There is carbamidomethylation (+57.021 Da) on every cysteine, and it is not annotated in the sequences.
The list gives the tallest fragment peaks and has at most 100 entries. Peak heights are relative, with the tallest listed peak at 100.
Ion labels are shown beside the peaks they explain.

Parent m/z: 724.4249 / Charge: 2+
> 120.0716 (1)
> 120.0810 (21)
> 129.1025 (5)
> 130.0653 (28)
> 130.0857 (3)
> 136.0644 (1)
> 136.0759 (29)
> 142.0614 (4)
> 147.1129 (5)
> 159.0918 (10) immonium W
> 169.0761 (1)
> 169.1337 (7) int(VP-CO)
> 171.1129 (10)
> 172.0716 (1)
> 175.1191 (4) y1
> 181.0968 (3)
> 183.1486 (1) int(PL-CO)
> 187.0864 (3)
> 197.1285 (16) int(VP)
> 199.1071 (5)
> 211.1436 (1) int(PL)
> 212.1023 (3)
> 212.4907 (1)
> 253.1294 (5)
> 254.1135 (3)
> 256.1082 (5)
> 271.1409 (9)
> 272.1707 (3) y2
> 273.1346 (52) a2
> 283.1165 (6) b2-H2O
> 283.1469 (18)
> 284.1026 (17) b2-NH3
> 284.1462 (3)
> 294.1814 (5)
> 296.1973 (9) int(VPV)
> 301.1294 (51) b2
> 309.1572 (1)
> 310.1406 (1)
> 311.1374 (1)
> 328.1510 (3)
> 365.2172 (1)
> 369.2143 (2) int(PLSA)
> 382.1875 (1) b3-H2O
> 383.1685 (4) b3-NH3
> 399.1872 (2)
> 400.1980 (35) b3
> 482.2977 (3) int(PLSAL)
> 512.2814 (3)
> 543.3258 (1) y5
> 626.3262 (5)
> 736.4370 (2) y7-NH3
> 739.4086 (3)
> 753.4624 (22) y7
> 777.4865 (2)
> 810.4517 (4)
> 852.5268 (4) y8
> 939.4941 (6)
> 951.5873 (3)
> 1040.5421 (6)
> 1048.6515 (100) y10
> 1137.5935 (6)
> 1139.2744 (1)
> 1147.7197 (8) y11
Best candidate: NWVPVVPLSALPR (prob. 99%)
Calculated mass: 1446.8347 Da
Intensity explained: 62%
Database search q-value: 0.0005
Neutral mass: 1446.835 Da
Order not shown by the fragments: N1-W2, P4-V5, P7-L8, S9-L11

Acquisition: Protease: trypsin. Mass spectrometer: Q Exactive.